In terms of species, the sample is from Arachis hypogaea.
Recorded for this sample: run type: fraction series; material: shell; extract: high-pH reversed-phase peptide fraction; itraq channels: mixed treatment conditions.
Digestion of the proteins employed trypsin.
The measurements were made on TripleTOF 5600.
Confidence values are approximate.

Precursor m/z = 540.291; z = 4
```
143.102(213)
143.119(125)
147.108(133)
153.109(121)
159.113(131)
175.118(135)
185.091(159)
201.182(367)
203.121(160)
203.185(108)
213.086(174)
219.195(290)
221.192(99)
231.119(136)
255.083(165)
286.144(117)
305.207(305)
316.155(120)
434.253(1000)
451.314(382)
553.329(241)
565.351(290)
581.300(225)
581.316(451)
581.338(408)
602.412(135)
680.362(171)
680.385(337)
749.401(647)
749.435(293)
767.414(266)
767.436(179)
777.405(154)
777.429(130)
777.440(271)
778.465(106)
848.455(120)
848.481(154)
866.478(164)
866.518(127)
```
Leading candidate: [+304.2054]-EFVSVVMGIDPDNK[+304.2054]
Confidence: 0.99
Modified residues: an iTRAQ 8-plex tag on the N-terminus and an iTRAQ 8-plex tag on K14
Molecular formula: C82[13C]14H156N22[15N]2O29S
Calculated mass: 2157.1601 Da
Intensity explained: 52%
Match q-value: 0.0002
Precursor neutral mass: 2157.135 Da
Interpreted peaks:
```
143.102(213) none
143.119(125) none
147.108(133) none
153.109(121) none
159.113(131) none
175.118(135) none
185.091(159) int(DP-28)
201.182(367) none
203.121(160) none
203.185(108) none
213.086(174) int(DP)
219.195(290) none
221.192(99) none
231.119(136) none
255.083(165) none
286.144(117) none
305.207(305) whole tag
316.155(120) none
434.253(1000) b1
451.314(382) y1
553.329(241) a2
565.351(290) y2
581.300(225) none
581.316(451) b2
581.338(408) none
602.412(135) none
680.362(171) none
680.385(337) b3
749.401(647) b4-18
749.435(293) none
767.414(266) b4
767.436(179) none
777.405(154) none
777.429(130) none
777.440(271) y4
778.465(106) none
848.455(120) none
848.481(154) b5-18
866.478(164) b5
866.518(127) none
```